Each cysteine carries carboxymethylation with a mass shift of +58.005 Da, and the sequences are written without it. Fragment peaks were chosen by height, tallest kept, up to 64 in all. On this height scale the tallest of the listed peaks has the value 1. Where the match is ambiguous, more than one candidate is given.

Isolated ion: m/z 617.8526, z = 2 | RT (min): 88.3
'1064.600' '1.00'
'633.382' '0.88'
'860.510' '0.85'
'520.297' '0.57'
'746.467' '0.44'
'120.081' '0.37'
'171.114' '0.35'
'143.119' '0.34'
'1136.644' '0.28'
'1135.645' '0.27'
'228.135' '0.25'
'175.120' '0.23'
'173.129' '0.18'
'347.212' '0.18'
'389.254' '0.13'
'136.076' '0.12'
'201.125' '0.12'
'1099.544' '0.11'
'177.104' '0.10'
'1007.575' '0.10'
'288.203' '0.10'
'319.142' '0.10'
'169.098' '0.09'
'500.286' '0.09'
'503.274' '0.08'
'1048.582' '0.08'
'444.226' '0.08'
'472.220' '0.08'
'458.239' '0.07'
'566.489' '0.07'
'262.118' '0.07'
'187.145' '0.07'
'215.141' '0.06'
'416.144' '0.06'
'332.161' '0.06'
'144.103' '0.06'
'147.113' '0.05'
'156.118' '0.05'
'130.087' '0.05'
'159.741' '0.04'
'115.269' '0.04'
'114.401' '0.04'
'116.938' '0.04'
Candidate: VAGFNLLMTLR
Match probability: 99%
Chemical formula: C56H95N15O14S | Precursor mass error: +0.2 ppm | Intensity explained: 79% | Bonds covered: 10 of 10 | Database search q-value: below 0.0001 | Measured neutral mass: 1233.691 Da | Residues the ladder does not order: none
Fragment matches:
ion	m/z
imm(F)	120.081
a2	143.119
b2	171.114
y1	175.120
internal TL-CO	187.145
internal TL	215.141
b3	228.135
internal FN	262.118
y2	288.203
internal GFN	319.142
y3	389.254
b5-NH3	472.220
y4-NH3	503.274
y4	520.297
y5	633.382
y6	746.467
y7	860.510
y8	1007.575
y9	1064.600
y10	1135.645
y10 13C	1136.644

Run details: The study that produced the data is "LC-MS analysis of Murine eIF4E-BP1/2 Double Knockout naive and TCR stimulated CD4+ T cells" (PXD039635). Organism of origin: Mus musculus. Protease used: trypsin. Source instrument: Orbitrap Fusion.